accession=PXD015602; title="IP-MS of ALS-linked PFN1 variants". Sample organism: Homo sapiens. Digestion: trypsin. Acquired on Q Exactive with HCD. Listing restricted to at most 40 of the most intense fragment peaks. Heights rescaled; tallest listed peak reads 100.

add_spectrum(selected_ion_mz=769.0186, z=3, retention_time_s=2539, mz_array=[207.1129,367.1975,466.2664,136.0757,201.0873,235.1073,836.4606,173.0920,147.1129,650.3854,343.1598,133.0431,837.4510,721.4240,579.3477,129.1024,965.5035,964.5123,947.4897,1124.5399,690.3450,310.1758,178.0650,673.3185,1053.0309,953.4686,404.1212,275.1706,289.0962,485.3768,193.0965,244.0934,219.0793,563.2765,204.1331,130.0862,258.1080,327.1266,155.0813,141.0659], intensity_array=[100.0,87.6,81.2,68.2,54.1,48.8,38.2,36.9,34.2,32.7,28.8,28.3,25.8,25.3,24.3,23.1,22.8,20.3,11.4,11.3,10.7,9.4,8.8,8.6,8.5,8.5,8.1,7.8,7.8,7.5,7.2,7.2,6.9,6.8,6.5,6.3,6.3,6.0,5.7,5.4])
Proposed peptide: AYIDNLM[Oxidation]ADGTC[Carbamidomethyl]QDAAIVGYK
Estimated confidence: high
Modified residues: oxidation on M7 and carbamidomethylation on C12; Formula: C98H153N25O35S2; Calculated monoisotopic mass: 2304.0402 Da; Precursor error: -2.7 ppm; Share of listed intensity explained: 73%; Cleavages seen: 11 of 20; Source protein: Profilin-1 (PFN1, P07737); Residues: 6-26; Specificity: one end was not made by the enzyme
Assigned peaks:
147.1129 y1
310.1758 y2
367.1975 y3
466.2664 y4
579.3477 y5
650.3854 y6
721.4240 y7
964.5123 y9
1124.5399 y10
235.1073 b2
690.3450 b6
129.1024 y1-H2O
130.0862 y1-NH3
947.4897 y9-NH3
673.3185 b6-NH3
207.1129 a2
219.0793 int(M[Oxidation]A)
244.0934 int(QD)
258.1080 int(DAA)
289.0962 int(C[Carbamidomethyl]Q)
343.1598 int(IDN)
404.1212 int(C[Carbamidomethyl]QD)
133.0431 immonium C(cam)
136.0757 immonium Y